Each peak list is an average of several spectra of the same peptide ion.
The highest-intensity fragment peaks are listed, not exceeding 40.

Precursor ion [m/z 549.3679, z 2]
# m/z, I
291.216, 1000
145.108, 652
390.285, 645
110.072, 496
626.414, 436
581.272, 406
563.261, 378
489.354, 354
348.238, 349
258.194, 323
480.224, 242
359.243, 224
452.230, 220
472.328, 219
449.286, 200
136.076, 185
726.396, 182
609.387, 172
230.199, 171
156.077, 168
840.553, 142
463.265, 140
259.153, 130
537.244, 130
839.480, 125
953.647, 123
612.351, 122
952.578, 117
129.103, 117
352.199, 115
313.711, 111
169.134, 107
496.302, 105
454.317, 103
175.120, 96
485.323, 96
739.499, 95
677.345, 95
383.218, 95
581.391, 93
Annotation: 110.072 immonium H | 145.108 tag ion | 230.199 a1 | 258.194 b1 | 291.216 y1 | 313.711 y4^2 | 352.199 internal-TIH | 359.243 b2 | 390.285 y2 | 449.286 internal-IHVV | 454.317 b3-H2O | 472.328 b3 | 489.354 y3 | 581.391 a4 | 609.387 b4 | 626.414 y4 | 739.499 y5 | 840.553 y6
Best match: [iTRAQ4plex]-LTIHVVK[iTRAQ4plex] (confident, 99%)
Matched intensity: 60%; Bonds covered: 6 of 6; Residues the ladder does not order: none

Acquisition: The biological material was derived from Plasmodium falciparum. Peptides were fragmented with HCD.